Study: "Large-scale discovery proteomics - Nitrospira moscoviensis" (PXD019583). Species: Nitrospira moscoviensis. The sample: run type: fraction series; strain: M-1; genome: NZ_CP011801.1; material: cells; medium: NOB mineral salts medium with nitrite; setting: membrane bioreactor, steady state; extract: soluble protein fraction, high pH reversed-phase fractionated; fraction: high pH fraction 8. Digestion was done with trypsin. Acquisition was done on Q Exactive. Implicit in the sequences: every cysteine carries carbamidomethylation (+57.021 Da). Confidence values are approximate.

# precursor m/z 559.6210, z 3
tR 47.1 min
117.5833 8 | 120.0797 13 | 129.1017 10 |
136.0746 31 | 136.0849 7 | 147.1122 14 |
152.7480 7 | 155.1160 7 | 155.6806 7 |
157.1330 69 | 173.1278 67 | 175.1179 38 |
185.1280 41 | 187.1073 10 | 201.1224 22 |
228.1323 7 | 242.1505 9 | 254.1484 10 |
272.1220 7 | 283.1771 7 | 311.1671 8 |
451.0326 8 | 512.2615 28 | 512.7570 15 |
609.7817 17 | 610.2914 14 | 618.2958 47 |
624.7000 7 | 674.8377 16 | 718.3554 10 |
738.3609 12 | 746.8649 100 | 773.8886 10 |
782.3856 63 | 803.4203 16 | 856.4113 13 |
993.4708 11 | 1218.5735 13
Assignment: IAGSIPDRNCLAAYR
Estimated confidence: secure, 99%
Chemical formula: C71H117N23O22S; Explained intensity: 74%; Bond coverage: 7 of 14; Protein's organism: Nitrospira moscoviensis; Measured neutral mass: 1675.841 Da
Annotated peaks: y1+ 175.12, y8++ 512.26, y10++ 618.30, y11++ 674.84, y12++ 718.36, y13++ 746.86, y14++ 782.39, b2+ 185.13, b3+ 242.15, y10-NH3+ 1218.57, y10-NH3++ 609.78, y13-NH3++ 738.36, b4-H2O+ 311.17, a2+ 157.13, internal SI-CO 173.13, internal SI 201.12, immonium Y 136.07